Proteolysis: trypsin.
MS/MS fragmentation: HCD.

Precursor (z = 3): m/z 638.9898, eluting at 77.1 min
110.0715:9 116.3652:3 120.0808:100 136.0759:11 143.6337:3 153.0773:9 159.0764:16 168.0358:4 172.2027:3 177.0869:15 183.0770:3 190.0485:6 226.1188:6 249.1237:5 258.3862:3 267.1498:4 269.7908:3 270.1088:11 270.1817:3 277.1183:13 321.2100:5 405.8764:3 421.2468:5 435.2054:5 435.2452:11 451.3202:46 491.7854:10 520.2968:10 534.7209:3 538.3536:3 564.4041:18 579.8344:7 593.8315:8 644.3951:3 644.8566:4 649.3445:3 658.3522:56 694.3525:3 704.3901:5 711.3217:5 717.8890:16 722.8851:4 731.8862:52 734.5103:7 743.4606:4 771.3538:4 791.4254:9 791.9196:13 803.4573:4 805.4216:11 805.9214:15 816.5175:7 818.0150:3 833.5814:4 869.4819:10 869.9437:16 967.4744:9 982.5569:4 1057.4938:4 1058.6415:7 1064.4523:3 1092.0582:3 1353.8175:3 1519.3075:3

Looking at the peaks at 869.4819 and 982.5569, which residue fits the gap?
The spacing of 113.0750 matches leucine or isoleucine (L/I), whose residue mass is 113.0841.

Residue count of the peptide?
The peptide has 14 residues.

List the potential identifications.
{"[+304.2071]-QLADHLGFEFFEAS": "almost certain, 99%"}

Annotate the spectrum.
ion	m/z
y2	177.0869
b5	869.4819
b5++	435.2452
b6	982.5569
b6++	491.7854
b7++	520.2968
b8++	593.8315
b9++	658.3522
b10++	731.8862
b11++	805.4216
b12++	869.9437
y2-H2O	159.0764
b9-H2O++	649.3445
b10-H2O++	722.8851
int(FE-CO)	249.1237
int(FE)	277.1183
Imm-H	110.0715
Imm-F	120.0808
b11++ isotope	805.9214

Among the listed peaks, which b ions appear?
b5, b6, b7, b8, b9, b10, b11 and b12.